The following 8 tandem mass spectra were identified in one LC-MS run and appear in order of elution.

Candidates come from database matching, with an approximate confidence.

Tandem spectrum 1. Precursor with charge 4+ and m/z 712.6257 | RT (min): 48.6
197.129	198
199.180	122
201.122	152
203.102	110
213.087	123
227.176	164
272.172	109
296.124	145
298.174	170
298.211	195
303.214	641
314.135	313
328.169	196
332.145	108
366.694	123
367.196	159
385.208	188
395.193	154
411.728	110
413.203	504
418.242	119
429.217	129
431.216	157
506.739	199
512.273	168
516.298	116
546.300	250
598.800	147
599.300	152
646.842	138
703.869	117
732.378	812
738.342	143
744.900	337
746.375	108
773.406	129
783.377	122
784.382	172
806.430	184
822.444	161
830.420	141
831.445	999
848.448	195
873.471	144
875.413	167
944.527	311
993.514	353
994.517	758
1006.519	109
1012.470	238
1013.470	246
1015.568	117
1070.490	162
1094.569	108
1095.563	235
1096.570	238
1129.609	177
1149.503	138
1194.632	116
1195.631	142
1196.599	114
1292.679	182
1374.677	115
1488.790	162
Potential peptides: {"ETTVVWDKNTGKPVYNAIVWQDKR": "near certain"}
Modified residues: none; Formula: C129H199N35O38; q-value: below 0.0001
Explained peaks:
197.129	198	internal PV
199.180	122	?
201.122	152	internal TV
203.102	110	a2
213.087	123	b2-H2O
227.176	164	?
272.172	109	?
296.124	145	?
298.174	170	?
298.211	195	?
303.214	641	y2
314.135	313	b3-H2O
328.169	196	?
332.145	108	b3
366.694	123	y5²⁺
367.196	159	?
385.208	188	?
395.193	154	?
411.728	110	?
413.203	504	b4-H2O
418.242	119	y3
429.217	129	?
431.216	157	b4
506.739	199	?
512.273	168	b5-H2O
516.298	116	?
546.300	250	y4
598.800	147	?
599.300	152	?
646.842	138	y10²⁺
703.869	117	?
732.378	812	y5
738.342	143	?
744.900	337	y12²⁺
746.375	108	?
773.406	129	y19³⁺
783.377	122	?
784.382	172	?
806.430	184	y20³⁺
822.444	161	?
830.420	141	?
831.445	999	y6
848.448	195	?
873.471	144	?
875.413	167	?
944.527	311	y7
993.514	353	?
994.517	758	?
1006.519	109	?
1012.470	238	?
1013.470	246	?
1015.568	117	y8
1070.490	162	?
1094.569	108	?
1095.563	235	?
1096.570	238	?
1129.609	177	y9
1149.503	138	?
1194.632	116	?
1195.631	142	?
1196.599	114	?
1292.679	182	y10
1374.677	115	?
1488.790	162	y12

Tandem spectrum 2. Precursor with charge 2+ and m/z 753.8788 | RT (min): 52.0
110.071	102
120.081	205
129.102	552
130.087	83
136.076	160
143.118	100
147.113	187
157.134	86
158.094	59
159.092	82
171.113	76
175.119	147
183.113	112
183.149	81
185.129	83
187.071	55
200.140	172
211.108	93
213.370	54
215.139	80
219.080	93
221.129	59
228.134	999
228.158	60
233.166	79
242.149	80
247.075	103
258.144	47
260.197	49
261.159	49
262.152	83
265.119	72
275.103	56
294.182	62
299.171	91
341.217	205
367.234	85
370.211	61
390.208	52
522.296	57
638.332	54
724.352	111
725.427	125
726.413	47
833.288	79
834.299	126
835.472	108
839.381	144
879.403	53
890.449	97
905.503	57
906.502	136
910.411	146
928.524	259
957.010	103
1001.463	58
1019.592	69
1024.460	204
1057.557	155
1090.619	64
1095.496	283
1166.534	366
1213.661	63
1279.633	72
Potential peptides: {"LNIAANADSDDFIK": "near certain"}
Modified residues: none; Formula: C65H103N17O24; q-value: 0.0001
Explained peaks:
110.071	102	?
120.081	205	imm. F
129.102	552	y1-H2O
130.087	83	y1-NH3
136.076	160	?
143.118	100	?
147.113	187	y1
157.134	86	internal IA-CO
158.094	59	?
159.092	82	?
171.113	76	?
175.119	147	?
183.113	112	?
183.149	81	?
185.129	83	internal IA
187.071	55	internal AD
200.140	172	a2
211.108	93	b2-NH3
213.370	54	?
215.139	80	?
219.080	93	?
221.129	59	?
228.134	999	b2
228.158	60	?
233.166	79	internal FI-CO
242.149	80	?
247.075	103	?
258.144	47	?
260.197	49	y2
261.159	49	internal FI
262.152	83	?
265.119	72	?
275.103	56	?
294.182	62	?
299.171	91	internal NIA
341.217	205	b3
367.234	85	?
370.211	61	internal NIAA
390.208	52	?
522.296	57	y4
638.332	54	?
724.352	111	y6
725.427	125	?
726.413	47	?
833.288	79	?
834.299	126	?
835.472	108	?
839.381	144	y7
879.403	53	?
890.449	97	?
905.503	57	?
906.502	136	?
910.411	146	y8
928.524	259	?
957.010	103	?
1001.463	58	?
1019.592	69	?
1024.460	204	y9
1057.557	155	?
1090.619	64	?
1095.496	283	y10
1166.534	366	y11
1213.661	63	?
1279.633	72	y12

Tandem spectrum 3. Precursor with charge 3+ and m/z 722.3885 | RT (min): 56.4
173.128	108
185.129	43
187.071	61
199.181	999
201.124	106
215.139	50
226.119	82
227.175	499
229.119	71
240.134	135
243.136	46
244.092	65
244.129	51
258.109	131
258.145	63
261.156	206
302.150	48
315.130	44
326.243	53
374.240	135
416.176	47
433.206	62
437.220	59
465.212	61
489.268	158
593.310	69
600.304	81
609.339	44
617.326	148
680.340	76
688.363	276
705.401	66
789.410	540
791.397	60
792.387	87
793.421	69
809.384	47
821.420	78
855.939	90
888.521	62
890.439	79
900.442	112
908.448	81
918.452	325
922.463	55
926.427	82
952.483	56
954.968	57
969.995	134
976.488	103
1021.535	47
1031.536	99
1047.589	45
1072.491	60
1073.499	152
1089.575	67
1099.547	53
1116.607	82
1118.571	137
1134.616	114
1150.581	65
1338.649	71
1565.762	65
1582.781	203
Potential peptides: {"LIVEKPFGYSLETAQDLNK": "near certain"}
Modified residues: none; Formula: C99H157N23O31; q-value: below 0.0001
Explained peaks:
173.128	108	internal SL-CO
185.129	43	?
187.071	61	?
199.181	999	a2
201.124	106	internal SL
215.139	50	internal LE-CO
226.119	82	?
227.175	499	b2
229.119	71	internal VE
240.134	135	internal EK-H2O
243.136	46	internal LE
244.092	65	internal QD
244.129	51	y2-NH3
258.109	131	?
258.145	63	internal EK
261.156	206	y2
302.150	48	internal PFG
315.130	44	internal AQD
326.243	53	b3
374.240	135	y3
416.176	47	internal TAQD
433.206	62	?
437.220	59	?
465.212	61	internal PFGY
489.268	158	y4
593.310	69	?
600.304	81	y5-NH3
609.339	44	?
617.326	148	y5
680.340	76	?
688.363	276	y6
705.401	66	?
789.410	540	y7
791.397	60	?
792.387	87	?
793.421	69	?
809.384	47	?
821.420	78	?
855.939	90	y15²⁺
888.521	62	?
890.439	79	?
900.442	112	y8-H2O
908.448	81	?
918.452	325	y8
922.463	55	?
926.427	82	?
952.483	56	?
954.968	57	?
969.995	134	y17²⁺
976.488	103	?
1021.535	47	?
1031.536	99	y9
1047.589	45	b9
1072.491	60	?
1073.499	152	?
1089.575	67	?
1099.547	53	?
1116.607	82	b10-H2O
1118.571	137	y10
1134.616	114	b10
1150.581	65	?
1338.649	71	y12
1565.762	65	y14-NH3
1582.781	203	y14

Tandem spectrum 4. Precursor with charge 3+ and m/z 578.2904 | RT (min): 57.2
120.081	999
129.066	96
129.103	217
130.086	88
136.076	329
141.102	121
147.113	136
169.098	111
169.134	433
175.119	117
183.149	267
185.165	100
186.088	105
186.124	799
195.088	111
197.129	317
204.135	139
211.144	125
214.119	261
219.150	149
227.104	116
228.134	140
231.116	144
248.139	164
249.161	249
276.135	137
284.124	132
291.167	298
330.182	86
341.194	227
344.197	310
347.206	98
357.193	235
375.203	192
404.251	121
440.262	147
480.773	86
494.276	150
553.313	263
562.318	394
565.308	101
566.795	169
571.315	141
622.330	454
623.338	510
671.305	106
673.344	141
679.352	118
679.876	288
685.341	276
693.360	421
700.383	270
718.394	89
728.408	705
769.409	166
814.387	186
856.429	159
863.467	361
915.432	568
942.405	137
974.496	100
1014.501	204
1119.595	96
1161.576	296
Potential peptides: {"NVSSPEGAQGLMSALSGK": "near certain"}
Modified residues: none; Formula: C71H121N21O27S; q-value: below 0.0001
Explained peaks:
120.081	999	?
129.066	96	?
129.103	217	y1-H2O
130.086	88	y1-NH3
136.076	329	?
141.102	121	?
147.113	136	y1
169.098	111	?
169.134	433	?
175.119	117	?
183.149	267	?
185.165	100	?
186.088	105	?
186.124	799	a2
195.088	111	?
197.129	317	?
204.135	139	y2
211.144	125	?
214.119	261	b2
219.150	149	?
227.104	116	?
228.134	140	?
231.116	144	?
248.139	164	?
249.161	249	?
276.135	137	?
284.124	132	b3-NH3
291.167	298	y3
330.182	86	?
341.194	227	?
344.197	310	?
347.206	98	?
357.193	235	?
375.203	192	?
404.251	121	y4
440.262	147	?
480.773	86	?
494.276	150	?
553.313	263	?
562.318	394	y6
565.308	101	?
566.795	169	?
571.315	141	?
622.330	454	?
623.338	510	?
671.305	106	b7
673.344	141	y14²⁺
679.352	118	?
679.876	288	?
685.341	276	?
693.360	421	y7
700.383	270	?
718.394	89	?
728.408	705	?
769.409	166	?
814.387	186	?
856.429	159	?
863.467	361	y9
915.432	568	?
942.405	137	?
974.496	100	y10-NH3
1014.501	204	?
1119.595	96	y12
1161.576	296	?
Likely co-fragmented peptide: QFVPVFVTENMVGHK [z=3] - 276.135 [b2], 341.194 [y3], 375.203 [b3], 440.262 [y4], 718.394 [b6], 814.387 [y7], 915.432 [y8], 1014.501 [y9], 1161.576 [y10]

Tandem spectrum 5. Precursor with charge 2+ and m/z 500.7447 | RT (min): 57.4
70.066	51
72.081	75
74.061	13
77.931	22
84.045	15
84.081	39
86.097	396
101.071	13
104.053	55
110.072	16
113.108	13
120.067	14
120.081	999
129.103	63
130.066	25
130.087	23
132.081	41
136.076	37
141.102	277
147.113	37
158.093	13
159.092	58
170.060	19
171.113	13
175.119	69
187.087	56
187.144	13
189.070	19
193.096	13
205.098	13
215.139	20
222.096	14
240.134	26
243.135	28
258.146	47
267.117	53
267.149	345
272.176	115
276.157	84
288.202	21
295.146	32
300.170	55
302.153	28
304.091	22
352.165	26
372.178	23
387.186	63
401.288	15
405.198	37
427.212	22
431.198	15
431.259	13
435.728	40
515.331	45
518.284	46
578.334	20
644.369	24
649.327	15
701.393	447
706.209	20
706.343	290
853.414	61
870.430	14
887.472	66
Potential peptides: {"FFGMLEEK": "near certain"}
Modified residues: none; Formula: C47H69N9O13S; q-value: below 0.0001
Explained peaks:
70.066	51	?
72.081	75	?
74.061	13	?
77.931	22	?
84.045	15	imm. E-H2O
84.081	39	imm. K-NH3
86.097	396	imm. L/I
101.071	13	?
104.053	55	imm. M
110.072	16	?
113.108	13	?
120.067	14	?
120.081	999	imm. F
129.103	63	y1-H2O
130.066	25	?
130.087	23	y1-NH3
132.081	41	?
136.076	37	?
141.102	277	?
147.113	37	y1
158.093	13	?
159.092	58	?
170.060	19	?
171.113	13	?
175.119	69	?
187.087	56	?
187.144	13	?
189.070	19	internal GM
193.096	13	?
205.098	13	internal FG
215.139	20	internal LE-CO
222.096	14	?
240.134	26	?
243.135	28	internal LE
258.146	47	y2-H2O
267.117	53	?
267.149	345	a2
272.176	115	?
276.157	84	y2
288.202	21	?
295.146	32	b2
300.170	55	?
302.153	28	internal GML
304.091	22	?
352.165	26	b3
372.178	23	internal LEE
387.186	63	y3-H2O
401.288	15	?
405.198	37	y3
427.212	22	y7²⁺
431.198	15	internal GMLE
431.259	13	?
435.728	40	?
515.331	45	?
518.284	46	y4
578.334	20	?
644.369	24	?
649.327	15	y5
701.393	447	?
706.209	20	?
706.343	290	y6
853.414	61	y7
870.430	14	?
887.472	66	?
Likely co-fragmented peptide: LWGENLLR [z=2] - 175.119 [y1], 288.202 [y2], 300.170 [b2], 401.288 [y3], 515.331 [y4], 644.369 [y5], 701.393 [y6], 887.472 [y7]

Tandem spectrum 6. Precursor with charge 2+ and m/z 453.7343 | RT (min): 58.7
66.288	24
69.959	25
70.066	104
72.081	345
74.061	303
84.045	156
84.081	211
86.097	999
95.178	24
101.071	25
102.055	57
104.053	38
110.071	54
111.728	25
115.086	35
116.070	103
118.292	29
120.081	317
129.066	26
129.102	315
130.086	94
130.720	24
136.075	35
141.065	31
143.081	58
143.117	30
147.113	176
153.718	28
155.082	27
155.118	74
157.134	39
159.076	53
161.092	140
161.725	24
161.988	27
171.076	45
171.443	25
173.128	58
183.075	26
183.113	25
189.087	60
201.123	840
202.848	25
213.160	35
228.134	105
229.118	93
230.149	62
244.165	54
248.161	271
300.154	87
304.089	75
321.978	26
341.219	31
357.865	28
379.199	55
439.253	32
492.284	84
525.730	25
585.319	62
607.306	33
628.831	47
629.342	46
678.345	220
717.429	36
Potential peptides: {"DIADLMTK": "near certain"}
Modified residues: none; Formula: C38H67N9O14S; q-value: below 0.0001
Explained peaks:
66.288	24	?
69.959	25	?
70.066	104	?
72.081	345	?
74.061	303	imm. T
84.045	156	?
84.081	211	imm. K-NH3
86.097	999	imm. L/I
95.178	24	?
101.071	25	?
102.055	57	?
104.053	38	imm. M
110.071	54	?
111.728	25	?
115.086	35	?
116.070	103	?
118.292	29	?
120.081	317	?
129.066	26	?
129.102	315	y1-H2O
130.086	94	y1-NH3
130.720	24	?
136.075	35	?
141.065	31	?
143.081	58	?
143.117	30	?
147.113	176	y1
153.718	28	?
155.082	27	?
155.118	74	?
157.134	39	?
159.076	53	?
161.092	140	?
161.725	24	?
161.988	27	?
171.076	45	?
171.443	25	?
173.128	58	?
183.075	26	?
183.113	25	?
189.087	60	?
201.123	840	a2
202.848	25	?
213.160	35	?
228.134	105	?
229.118	93	b2
230.149	62	y2-H2O
244.165	54	?
248.161	271	y2
300.154	87	b3
304.089	75	?
321.978	26	?
341.219	31	?
357.865	28	?
379.199	55	y3
439.253	32	?
492.284	84	y4
525.730	25	?
585.319	62	?
607.306	33	y5
628.831	47	?
629.342	46	?
678.345	220	y6
717.429	36	?

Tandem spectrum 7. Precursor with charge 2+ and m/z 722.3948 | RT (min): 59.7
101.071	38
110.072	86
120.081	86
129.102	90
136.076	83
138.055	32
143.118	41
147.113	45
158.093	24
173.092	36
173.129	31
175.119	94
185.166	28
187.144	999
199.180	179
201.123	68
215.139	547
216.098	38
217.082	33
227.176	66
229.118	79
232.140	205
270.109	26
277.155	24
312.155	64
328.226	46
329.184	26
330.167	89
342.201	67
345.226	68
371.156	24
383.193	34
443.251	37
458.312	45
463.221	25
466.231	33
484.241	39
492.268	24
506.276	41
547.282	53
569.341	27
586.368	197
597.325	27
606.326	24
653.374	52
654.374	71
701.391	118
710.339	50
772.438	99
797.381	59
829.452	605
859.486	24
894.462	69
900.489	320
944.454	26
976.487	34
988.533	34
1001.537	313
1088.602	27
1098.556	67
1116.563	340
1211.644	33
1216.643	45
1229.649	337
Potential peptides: {"TILDTAGADQLIGR": "near certain"}
Modified residues: none; Formula: C61H106N18O22; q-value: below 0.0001
Explained peaks:
101.071	38	imm. Q
110.072	86	?
120.081	86	?
129.102	90	?
136.076	83	?
138.055	32	?
143.118	41	?
147.113	45	?
158.093	24	y1-NH3
173.092	36	internal TA
173.129	31	?
175.119	94	y1
185.166	28	?
187.144	999	a2
199.180	179	internal IL-CO
201.123	68	internal LD-CO
215.139	547	b2
216.098	38	?
217.082	33	internal DT
227.176	66	internal IL
229.118	79	internal LD
232.140	205	y2
270.109	26	?
277.155	24	?
312.155	64	internal LDT-H2O
328.226	46	b3
329.184	26	?
330.167	89	internal LDT
342.201	67	internal ILD
345.226	68	y3
371.156	24	?
383.193	34	?
443.251	37	b4
458.312	45	y4
463.221	25	?
466.231	33	?
484.241	39	?
492.268	24	y10-H2O²⁺
506.276	41	?
547.282	53	?
569.341	27	y5-NH3
586.368	197	y5
597.325	27	b6-H2O
606.326	24	y12-H2O²⁺
653.374	52	?
654.374	71	?
701.391	118	y6
710.339	50	?
772.438	99	y7
797.381	59	?
829.452	605	y8
859.486	24	?
894.462	69	?
900.489	320	y9
944.454	26	?
976.487	34	?
988.533	34	?
1001.537	313	y10
1088.602	27	?
1098.556	67	y11-H2O
1116.563	340	y11
1211.644	33	y12-H2O
1216.643	45	?
1229.649	337	y12

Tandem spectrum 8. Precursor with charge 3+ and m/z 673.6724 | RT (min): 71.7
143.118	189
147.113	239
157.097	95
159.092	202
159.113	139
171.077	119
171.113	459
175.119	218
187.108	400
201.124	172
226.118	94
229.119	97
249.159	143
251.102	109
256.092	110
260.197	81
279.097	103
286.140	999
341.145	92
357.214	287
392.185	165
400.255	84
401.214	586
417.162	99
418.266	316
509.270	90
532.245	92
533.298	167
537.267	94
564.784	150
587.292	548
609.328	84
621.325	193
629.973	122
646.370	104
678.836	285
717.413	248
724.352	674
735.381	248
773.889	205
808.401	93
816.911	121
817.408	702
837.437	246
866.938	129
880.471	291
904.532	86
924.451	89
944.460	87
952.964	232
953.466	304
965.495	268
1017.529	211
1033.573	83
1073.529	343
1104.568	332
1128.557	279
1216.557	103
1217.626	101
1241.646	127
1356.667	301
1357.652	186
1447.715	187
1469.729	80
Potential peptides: {"LGTDYIDLYQLHWPER": "near certain"}
Modified residues: none; Formula: C94H135N23O27; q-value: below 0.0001
Explained peaks:
143.118	189	a2
147.113	239	?
157.097	95	?
159.092	202	imm. W
159.113	139	?
171.077	119	?
171.113	459	b2
175.119	218	y1
187.108	400	?
201.124	172	internal ID-CO
226.118	94	?
229.119	97	internal ID
249.159	143	?
251.102	109	internal DY-CO
256.092	110	?
260.197	81	?
279.097	103	internal DY
286.140	999	?
341.145	92	?
357.214	287	?
392.185	165	internal DYI
400.255	84	?
401.214	586	y3
417.162	99	?
418.266	316	?
509.270	90	?
532.245	92	b5-H2O
533.298	167	?
537.267	94	?
564.784	150	y8²⁺
587.292	548	y4
609.328	84	?
621.325	193	y9²⁺
629.973	122	?
646.370	104	?
678.836	285	y10²⁺
717.413	248	?
724.352	674	y5
735.381	248	y11²⁺
773.889	205	?
808.401	93	y12-NH3²⁺
816.911	121	y12²⁺
817.408	702	?
837.437	246	y6
866.938	129	?
880.471	291	?
904.532	86	?
924.451	89	?
944.460	87	y15-H2O²⁺
952.964	232	?
953.466	304	y15²⁺
965.495	268	y7
1017.529	211	?
1033.573	83	?
1073.529	343	?
1104.568	332	?
1128.557	279	y8
1216.557	103	?
1217.626	101	?
1241.646	127	y9
1356.667	301	y10
1357.652	186	?
1447.715	187	?
1469.729	80	?
Likely co-fragmented peptide: LGDVSVDDLSHYAIDGTIK [z=3] - 147.113 [y1], 260.197 [y2], 286.140 [b3], 418.266 [y4], 717.413 [y7], 1017.529 [y9], 1104.568 [y10], 1447.715 [y13]

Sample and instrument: Sample origin: Maribacter sp. MAR_2009_72. Recorded for this sample: strain: MAR_2009_72 (DSM 29384); material: cells; medium: HaHa_100V with 0.3 g/L casamino acids; treatment: galactose; dose: 2 g/L; time: harvest at OD600 0.25. The digest was prepared with trypsin. The spectra come from Q Exactive HF, and fragmentation was by HCD.